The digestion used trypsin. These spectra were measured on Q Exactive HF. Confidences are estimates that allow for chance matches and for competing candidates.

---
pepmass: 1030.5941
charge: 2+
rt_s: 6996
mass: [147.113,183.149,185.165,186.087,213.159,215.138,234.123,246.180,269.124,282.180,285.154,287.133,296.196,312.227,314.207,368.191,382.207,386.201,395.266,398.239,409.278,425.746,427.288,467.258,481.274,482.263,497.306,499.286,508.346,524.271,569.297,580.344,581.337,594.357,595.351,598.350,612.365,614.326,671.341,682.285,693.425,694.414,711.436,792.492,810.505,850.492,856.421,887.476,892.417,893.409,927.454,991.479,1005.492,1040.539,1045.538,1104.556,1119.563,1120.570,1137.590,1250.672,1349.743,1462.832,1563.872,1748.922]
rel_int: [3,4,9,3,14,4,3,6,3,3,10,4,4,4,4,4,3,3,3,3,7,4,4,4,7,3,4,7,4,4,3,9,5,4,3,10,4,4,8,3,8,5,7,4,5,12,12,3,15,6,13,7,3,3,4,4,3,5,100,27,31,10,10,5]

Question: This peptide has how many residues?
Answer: 19 amino acid residues.

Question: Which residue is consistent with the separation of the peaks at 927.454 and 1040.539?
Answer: The two peaks differ by 113.085; this matches leucine or isoleucine (L/I), residue mass 113.084.

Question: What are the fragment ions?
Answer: {"y1 +K": 147.11, "y2 +V": 246.18, "y4 +YD": 524.27, "y5 +F": 671.34, "y7 +GQ": 856.42, "y8 +A": 927.45, "y9 +I": 1040.54, "y10 +P": 1137.59, "y10++": 569.30, "y11 +I": 1250.67, "y12 +V": 1349.74, "y13 +I": 1462.83, "y14 +T": 1563.87, "b2 +LV": 213.16, "b3 +V": 312.23, "b5 +GQ": 497.31, "b6 +T": 598.35, "b7 +I": 711.44, "b8 +V": 810.51, "y10-NH3": 1120.57, "b6-H2O": 580.34, "b7-H2O": 693.43, "b7-NH3": 694.41, "b8-H2O": 792.49, "a2": 185.17, "int GQ": 186.09, "int TI": 215.14, "int GQT-H2O": 269.12, "int PIA": 282.18, "int VGQ": 285.15, "int GQT": 287.13, "int TIV-H2O": 296.20, "int TIV": 314.21, "int VGQT": 386.20, "int IPIA": 395.27, "int TIVI": 427.29, "int PIAGQ": 467.26, "int PIAGQF": 614.33}

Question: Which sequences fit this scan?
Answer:
1. LVVGQTIVIPIAGQFYDVK [almost certain]

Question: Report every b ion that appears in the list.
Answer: b2, b3, b5, b6, b7 and b8.